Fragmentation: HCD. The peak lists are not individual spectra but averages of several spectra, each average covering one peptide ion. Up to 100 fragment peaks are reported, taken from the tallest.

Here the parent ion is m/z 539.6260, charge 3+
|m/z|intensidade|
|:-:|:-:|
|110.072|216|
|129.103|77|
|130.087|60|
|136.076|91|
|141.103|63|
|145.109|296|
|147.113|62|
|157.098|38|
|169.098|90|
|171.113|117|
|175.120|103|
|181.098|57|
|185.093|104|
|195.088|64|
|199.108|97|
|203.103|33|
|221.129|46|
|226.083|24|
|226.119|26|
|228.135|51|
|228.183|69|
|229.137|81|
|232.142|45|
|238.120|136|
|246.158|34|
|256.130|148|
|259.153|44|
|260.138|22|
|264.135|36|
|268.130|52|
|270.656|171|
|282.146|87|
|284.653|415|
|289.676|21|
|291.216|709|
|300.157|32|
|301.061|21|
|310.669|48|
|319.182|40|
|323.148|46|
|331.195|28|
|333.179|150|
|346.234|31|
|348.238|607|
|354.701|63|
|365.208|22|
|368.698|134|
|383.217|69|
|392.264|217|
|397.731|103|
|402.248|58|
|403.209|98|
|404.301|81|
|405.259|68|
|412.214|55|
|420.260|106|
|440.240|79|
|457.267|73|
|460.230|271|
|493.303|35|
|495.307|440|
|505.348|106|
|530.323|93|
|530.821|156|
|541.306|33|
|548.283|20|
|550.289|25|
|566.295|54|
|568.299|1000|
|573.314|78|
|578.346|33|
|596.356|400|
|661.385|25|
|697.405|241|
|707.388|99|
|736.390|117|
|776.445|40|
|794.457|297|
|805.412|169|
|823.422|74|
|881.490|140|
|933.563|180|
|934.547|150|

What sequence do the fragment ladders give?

The precursor at m/z 539.6260 with charge 3+ has a neutral mass of 1615.856 Da.

Series: y; read from: C-terminus; start: water plus a proton (19.018):
y1 291.216: +272.198 = K(+144.10)
y2 348.238: +57.022 = G
y3 495.307: +147.069 = F
y4 596.356: +101.049 = T
y5 697.405: +101.049 = T
y6 794.457: +97.052 = P
y7 881.490: +87.033 = S
From the last y ion to the intact peptide (MH+): 735.37 = an unresolved gap

b series, N-terminal end first, starting from the mass of a proton (1.007):
b1 246.158: +245.151 = T with the terminal +144.10
b2 383.217: +137.059 = H
b3 440.240: +57.023 = G
b4 568.299: +128.059 = Q
b6 736.390: +168.091 = maybe A + P; order not shown
b7 823.422: +87.032 = S

Putting the steps together: [+144.1021]-THGQ<168.091>SPTTFGK[+144.1021]. This is not a full sequence.

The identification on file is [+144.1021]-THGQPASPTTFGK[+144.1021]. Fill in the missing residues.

168.091: PA, 168.090 by calculation
Peptide mass: 1615.856 Da (calculated).

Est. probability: 99%
Labelled peaks:
| m/z | ion |
|---|---|
| 291.216 | y(1) |
| 348.238 | y(2) |
| 495.307 | y(3) |
| 596.356 | y(4) |
| 697.405 | y(5) |
| 794.457 | y(6) |
| 397.731 | y(6)(2+) |
| 881.490 | y(7) |
| 246.158 | b(1) |
| 383.217 | b(2) |
| 440.240 | b(3) |
| 568.299 | b(4) |
| 284.653 | b(4)(2+) |
| 333.179 | b(5)(2+) |
| 736.390 | b(6) |
| 368.698 | b(6)(2+) |
| 823.422 | b(7) |
| 412.214 | b(7)(2+) |
| 578.346 | y(4)-H2O |
| 289.676 | y(4)-H2O(2+) |
| 776.445 | y(6)-H2O |
| 365.208 | b(2)-H2O |
| 550.289 | b(4)-H2O |
| 805.412 | b(7)-H2O |
| 403.209 | b(7)-H2O(2+) |
| 141.103 | internal PA-CO |
| 157.098 | internal SP-CO |
| 169.098 | internal PA |
| 171.113 | internal PT-CO |
| 181.098 | internal PT-H2O |
| 185.093 | internal SP |
| 195.088 | internal HG |
| 199.108 | internal PT |
| 203.103 | internal TT |
| 226.119 | internal QP |
| 238.120 | internal PAS-H2O |
| 256.130 | internal PAS |
| 282.146 | internal PTT-H2O |
| 300.157 | internal PTT |
| 323.148 | internal HGQ |
| 110.072 | immonium H |
| 145.109 | tag ion |